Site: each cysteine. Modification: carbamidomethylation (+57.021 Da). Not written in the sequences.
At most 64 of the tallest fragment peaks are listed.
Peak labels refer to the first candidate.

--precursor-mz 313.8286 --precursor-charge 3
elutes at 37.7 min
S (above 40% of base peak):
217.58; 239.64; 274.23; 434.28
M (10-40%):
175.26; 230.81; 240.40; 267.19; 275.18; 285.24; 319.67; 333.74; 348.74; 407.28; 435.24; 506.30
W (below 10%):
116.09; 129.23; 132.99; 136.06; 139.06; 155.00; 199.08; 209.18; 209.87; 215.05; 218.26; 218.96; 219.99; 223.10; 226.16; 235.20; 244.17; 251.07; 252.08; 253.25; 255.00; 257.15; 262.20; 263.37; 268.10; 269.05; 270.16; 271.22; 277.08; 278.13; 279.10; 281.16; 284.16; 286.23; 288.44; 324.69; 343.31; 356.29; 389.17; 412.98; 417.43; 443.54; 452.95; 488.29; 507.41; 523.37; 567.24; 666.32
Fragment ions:
* 175.26 = y1 +R
* 274.23 = y2 +V
* 434.28 = y3 +C
* 217.58 = y3++
* 267.19 = y4++ +V
* 348.74 = y5++ +Y
* 412.98 = y6++ +K
* 244.17 = b2 +DK
* 407.28 = b3 +Y
* 506.30 = b4 +V
* 666.32 = b5 +C
* 333.74 = b5++
* 226.16 = b2-H2O
* 136.06 = imm. Y
* 435.24 = y3 isotope
* 507.41 = b4 isotope
Assignment: DKYVCVR - 99%
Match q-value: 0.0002
Taxon: Schizosaccharomyces pombe
Order not shown by the fragments: none

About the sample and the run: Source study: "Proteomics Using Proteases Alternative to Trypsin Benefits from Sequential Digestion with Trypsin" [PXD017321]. Organism(s): Schizosaccharomyces pombe OY26. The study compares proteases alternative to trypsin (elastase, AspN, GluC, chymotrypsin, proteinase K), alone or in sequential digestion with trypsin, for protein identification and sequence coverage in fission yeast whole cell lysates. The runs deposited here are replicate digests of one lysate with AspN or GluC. The digesting enzyme was Asp-N. The measurements used LTQ Orbitrap Elite as the mass spectrometer and CID for fragmentation. Fragment m/z values are accurate only to about 0.5.